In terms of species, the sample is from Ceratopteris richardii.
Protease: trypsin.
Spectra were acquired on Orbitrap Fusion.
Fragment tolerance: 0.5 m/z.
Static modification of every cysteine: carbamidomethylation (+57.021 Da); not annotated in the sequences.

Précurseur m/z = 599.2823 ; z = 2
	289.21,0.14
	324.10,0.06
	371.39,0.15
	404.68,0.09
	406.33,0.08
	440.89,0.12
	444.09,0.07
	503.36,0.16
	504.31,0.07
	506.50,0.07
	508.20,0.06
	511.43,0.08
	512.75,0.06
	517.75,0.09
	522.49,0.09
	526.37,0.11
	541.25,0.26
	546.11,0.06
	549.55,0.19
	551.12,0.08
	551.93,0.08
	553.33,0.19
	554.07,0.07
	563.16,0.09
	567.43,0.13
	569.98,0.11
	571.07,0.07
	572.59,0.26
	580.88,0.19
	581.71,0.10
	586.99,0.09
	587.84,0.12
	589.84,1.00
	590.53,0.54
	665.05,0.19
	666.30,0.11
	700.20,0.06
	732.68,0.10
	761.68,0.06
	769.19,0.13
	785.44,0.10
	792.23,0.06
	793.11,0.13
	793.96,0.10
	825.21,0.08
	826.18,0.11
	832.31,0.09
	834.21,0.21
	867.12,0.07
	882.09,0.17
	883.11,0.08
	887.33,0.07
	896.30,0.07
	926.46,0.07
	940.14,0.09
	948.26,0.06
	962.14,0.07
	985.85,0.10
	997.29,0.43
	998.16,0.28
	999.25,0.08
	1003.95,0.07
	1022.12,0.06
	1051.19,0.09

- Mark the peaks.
  289.21 [y3]; 549.55 [y11++]; 551.12 [y5]; 665.05 [y7]; 792.23 [b8-H2O]; 825.21 [y8]; 882.09 [y9]; 883.11 [y9 isotope]; 962.14 [b10-H2O]; 997.29 [y10]; 998.16 [y10 isotope]; 1051.19 [b11]

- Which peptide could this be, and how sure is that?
  VTDGCGGYVAAK, probability 0.99

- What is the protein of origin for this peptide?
  Cysteine synthase (KP509_03G091800, A0A8T2V619), residues 115 to 126.